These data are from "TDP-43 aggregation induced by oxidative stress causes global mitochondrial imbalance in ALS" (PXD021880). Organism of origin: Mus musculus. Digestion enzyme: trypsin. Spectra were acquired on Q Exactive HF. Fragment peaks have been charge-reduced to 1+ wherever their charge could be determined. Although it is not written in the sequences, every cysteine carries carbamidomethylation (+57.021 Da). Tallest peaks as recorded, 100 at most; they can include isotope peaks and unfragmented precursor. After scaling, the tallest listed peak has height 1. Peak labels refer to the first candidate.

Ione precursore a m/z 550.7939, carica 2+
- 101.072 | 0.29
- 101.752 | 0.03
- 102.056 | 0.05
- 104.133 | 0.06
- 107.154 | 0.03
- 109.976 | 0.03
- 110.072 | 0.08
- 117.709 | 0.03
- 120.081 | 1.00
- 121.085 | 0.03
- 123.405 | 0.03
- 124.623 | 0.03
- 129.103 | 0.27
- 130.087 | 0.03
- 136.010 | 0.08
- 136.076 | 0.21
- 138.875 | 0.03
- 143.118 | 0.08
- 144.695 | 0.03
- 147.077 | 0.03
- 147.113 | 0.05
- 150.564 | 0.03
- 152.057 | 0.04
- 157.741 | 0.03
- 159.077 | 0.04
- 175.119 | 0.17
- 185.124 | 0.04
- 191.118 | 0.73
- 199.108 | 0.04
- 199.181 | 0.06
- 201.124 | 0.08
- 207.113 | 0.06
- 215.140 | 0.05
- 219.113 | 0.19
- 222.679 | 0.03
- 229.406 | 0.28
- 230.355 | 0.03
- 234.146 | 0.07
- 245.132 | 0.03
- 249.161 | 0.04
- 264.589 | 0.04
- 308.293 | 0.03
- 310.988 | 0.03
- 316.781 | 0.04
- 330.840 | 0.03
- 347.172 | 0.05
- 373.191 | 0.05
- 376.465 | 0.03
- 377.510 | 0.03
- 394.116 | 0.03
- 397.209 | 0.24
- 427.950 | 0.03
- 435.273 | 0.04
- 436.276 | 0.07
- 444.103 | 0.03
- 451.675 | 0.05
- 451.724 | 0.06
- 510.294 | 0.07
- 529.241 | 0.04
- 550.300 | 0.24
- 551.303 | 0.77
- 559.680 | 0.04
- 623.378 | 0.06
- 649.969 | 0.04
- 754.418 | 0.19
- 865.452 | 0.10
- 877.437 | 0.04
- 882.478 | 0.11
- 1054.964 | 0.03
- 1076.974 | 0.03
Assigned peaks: 147.113 = y1 +K, 234.146 = y2 +S, 397.209 = y3 +Y, 510.294 = y4 +L, 623.378 = y5 +L, 754.418 = y6 +M, 882.478 = y7 +Q, 219.113 = b2 +AF, 347.172 = b3 +Q, 129.103 = y1-H2O, 130.087 = y1-NH3, 865.452 = y7-NH3, 191.118 = a2, 245.132 = internal ML, 373.191 = internal QML, 101.072 = imm. Q, 120.081 = imm. F, 136.076 = imm. Y, 121.085 = imm. F isotope
Putative peptide: AFQMLLYSK
Certainty: 99%
Could also be: nothing close
Molecular formula: C52H81N11O13S
Mass error: -0.3 ppm
Share of listed intensity explained: 53%
Cleavages seen: 7 of 8
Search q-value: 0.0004
Protein match: Sentrin-specific protease 3 (Senp3, Q9EP97)
Taxon: Mus musculus
Measured neutral mass: 1099.573 Da
Order taken from the database: A1-F2